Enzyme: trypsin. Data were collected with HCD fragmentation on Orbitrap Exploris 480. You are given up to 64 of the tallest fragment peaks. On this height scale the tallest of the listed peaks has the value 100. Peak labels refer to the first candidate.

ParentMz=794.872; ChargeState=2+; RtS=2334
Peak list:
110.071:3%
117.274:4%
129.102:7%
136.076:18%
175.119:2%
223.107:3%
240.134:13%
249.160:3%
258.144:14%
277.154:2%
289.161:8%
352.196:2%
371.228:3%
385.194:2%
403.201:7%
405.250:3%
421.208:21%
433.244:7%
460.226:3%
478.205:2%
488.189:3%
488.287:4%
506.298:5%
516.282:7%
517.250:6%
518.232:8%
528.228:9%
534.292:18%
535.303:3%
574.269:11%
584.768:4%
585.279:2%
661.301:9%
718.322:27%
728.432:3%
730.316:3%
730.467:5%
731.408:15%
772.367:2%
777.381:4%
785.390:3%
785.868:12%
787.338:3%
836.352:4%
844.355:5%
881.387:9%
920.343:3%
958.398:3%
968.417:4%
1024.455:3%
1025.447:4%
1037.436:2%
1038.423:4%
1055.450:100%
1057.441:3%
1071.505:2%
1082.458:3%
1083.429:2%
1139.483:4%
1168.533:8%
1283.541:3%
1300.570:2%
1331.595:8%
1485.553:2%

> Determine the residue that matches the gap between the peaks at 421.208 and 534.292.
A residue mass of 113.084, that of leucine or isoleucine (L/I), matches the observed gap of 113.084.

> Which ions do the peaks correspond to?
y1 +R at 175.119, y3 +GG at 289.161, y6 +GGD at 518.232, y8 +PD at 730.316, y9 +G at 787.338, y10 +G at 844.355, y11 +N at 958.398, y12 +P at 1055.450, y12^2 at 528.228, y13 +I at 1168.533, y13^2 at 584.768, y14 +Y at 1331.595, b2 +EK at 258.144, b3 +Y at 421.208, b4 +I at 534.292, b10 at 1071.505, b13 +GGD at 1300.570, y12-H2O at 1037.436, y12-NH3 at 1038.423, b2-H2O at 240.134, b3-H2O at 403.201, b4-H2O at 516.282, b7-NH3 at 785.390, a4 at 506.298, prec-H2O^2 at 785.868, internal-YI-CO at 249.160, internal-YI at 277.154, internal-KYI at 405.250, imm(Y) at 136.076

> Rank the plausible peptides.
EKYIPNGGPDGGDGGR
Confidence in the match: 99%

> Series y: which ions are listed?
y1, y3, y6, y8, y9, y10, y11, y12, y13 and y14.

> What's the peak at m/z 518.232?
The peak at m/z 518.232 is assigned to y6, which represents the last 6 residues (GGDGGR), charge 1+.

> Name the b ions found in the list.
b2, b3, b4, b10 and b13.